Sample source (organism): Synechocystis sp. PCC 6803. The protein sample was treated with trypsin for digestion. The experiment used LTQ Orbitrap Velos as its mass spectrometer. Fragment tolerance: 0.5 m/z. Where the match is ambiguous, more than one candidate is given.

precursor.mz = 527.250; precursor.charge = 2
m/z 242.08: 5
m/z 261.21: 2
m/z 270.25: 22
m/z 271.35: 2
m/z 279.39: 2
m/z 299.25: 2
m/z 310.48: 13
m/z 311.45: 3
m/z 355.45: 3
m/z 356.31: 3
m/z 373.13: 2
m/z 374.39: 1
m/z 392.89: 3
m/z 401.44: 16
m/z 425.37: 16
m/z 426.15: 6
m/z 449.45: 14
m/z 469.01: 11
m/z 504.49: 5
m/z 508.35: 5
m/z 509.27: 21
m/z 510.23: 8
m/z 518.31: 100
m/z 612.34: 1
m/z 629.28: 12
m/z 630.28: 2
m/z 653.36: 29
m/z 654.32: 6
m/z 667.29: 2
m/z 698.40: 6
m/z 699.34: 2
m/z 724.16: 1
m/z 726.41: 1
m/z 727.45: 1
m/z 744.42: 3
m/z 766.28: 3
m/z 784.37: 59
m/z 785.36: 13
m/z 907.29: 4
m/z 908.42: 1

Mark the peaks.
  310.48 y2 +YK
  425.37 y3 +D
  653.36 y5 +EV
  784.37 y6 +M
  392.89 y6²⁺
  449.45 y7²⁺ +I
  270.25 b2 +(fo)-QI
  401.44 b3 +M
  629.28 b5 +EV
  744.42 b6 +D
  907.29 b7 +Y
  766.28 y6-H2O
  242.08 a2
  373.13 a3
  518.31 parent-H2O²⁺
  630.28 b5 13C
  654.32 y5 13C
  785.36 y6 13C
  908.42 b7 13C

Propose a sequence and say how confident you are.
(fo)-QIMEVDYK, probability 90%

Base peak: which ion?
m/z 518.31 is identified as parent-H2O²⁺, representing the whole peptide after loss of water.

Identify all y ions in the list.
y2, y3, y5, y6 and y7.

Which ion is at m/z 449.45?
You are looking at y7²⁺ at m/z 449.45, which corresponds to the last 7 residues (IMEVDYK), charge 2+.

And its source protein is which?
NAD(P)H-quinone oxidoreductase chain 5 (ndhF, Q55429), residues 625 to 632.